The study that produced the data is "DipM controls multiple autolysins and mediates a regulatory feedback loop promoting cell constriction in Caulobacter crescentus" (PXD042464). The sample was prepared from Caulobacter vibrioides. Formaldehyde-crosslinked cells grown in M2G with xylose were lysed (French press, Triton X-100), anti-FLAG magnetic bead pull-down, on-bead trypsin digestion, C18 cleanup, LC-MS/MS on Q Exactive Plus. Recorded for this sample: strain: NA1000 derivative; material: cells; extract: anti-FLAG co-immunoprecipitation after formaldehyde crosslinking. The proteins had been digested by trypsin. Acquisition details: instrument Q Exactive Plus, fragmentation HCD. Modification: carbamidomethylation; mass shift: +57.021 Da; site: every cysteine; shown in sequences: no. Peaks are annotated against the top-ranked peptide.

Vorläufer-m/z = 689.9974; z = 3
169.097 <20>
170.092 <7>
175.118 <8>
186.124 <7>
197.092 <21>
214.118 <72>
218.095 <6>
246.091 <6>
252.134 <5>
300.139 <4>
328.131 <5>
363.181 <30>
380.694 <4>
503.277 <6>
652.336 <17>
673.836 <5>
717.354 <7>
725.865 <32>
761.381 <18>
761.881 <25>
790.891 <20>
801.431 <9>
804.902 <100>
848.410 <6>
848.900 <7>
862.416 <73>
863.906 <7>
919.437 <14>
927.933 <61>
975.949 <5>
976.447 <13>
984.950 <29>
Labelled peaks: 175.12 (y1 +R) | 363.18 (y3 +GM) | 801.43 (y7) | 652.34 (y11^2) | 725.87 (y12^2 +F) | 761.38 (y13^2 +A) | 804.90 (y14^2 +S) | 862.42 (y15^2 +D) | 927.93 (y16^2 +M) | 984.95 (y17^2 +N) | 214.12 (b2 +VN) | 717.35 (y12-NH3^2) | 919.44 (y16-NH3^2) | 975.95 (y17-H2O^2) | 976.45 (y17-NH3^2) | 197.09 (b2-NH3) | 328.13 (b3-NH3) | 186.12 (a2) | 218.10 (internal NM-CO) | 246.09 (internal NM) | 761.88 (y13^2 13C)
Top candidate: VNMDSAFNMTRPVIEGMR
Confidence: 99%
Formula: C86H142N26O27S3
Mass error: +0.2 ppm
Cleavages seen: 10 of 17
Organism: Caulobacter vibrioides
Measured neutral mass: 2066.970 Da